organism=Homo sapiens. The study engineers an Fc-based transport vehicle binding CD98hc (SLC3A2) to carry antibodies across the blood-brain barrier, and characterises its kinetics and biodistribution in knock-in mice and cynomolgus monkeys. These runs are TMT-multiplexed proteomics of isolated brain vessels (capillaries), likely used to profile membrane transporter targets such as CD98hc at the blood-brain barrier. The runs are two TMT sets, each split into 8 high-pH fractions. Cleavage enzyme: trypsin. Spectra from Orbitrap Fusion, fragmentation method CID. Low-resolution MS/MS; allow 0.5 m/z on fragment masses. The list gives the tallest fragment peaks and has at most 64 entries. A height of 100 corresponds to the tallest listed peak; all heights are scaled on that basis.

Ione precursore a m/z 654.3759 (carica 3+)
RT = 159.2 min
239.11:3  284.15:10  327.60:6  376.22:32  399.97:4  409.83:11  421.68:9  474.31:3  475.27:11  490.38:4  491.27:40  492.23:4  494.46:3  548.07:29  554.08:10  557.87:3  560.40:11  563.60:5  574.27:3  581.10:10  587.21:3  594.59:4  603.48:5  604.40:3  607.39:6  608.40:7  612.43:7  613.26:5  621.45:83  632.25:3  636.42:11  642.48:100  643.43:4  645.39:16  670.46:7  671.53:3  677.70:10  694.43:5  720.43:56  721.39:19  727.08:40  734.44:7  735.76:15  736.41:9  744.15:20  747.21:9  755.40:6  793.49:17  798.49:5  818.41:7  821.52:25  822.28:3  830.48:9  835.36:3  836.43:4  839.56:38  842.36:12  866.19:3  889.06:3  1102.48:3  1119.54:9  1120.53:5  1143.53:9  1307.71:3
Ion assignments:
y1 +K(tmt)	376.22
y2 +D	491.27
y3++ +Y	327.60
y4 +T	755.40
y5 +S	842.36
y5++	421.68
y9++	621.45
y10++ +L	677.70
y11++ +L	734.44
y13++ +PI	839.56
y14++ +V	889.06
b3 +AIV	284.15
b6 +PIL	607.39
b7 +L	720.43
b8 +D	835.36
b11 +ANV	1119.54
b11++	560.40
b13 +ST	1307.71
b14++ +Y	735.76
b15++ +D	793.49
y2-NH3	474.31
y13-H2O++	830.48
b13-H2O++	645.39
b14-H2O++	727.08
y2 M+1	492.23
b7 M+1	721.39
b11 M+1	1120.53
Assignment: AIVPILLDANVSTYDK(tmt), 0.99
Theoretical neutral mass: 1960.1084 Da
Error: -1.3 ppm
Explained intensity: 56%
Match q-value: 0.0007
Protein: Syntaxin-binding protein 1 (STXBP1, P61764)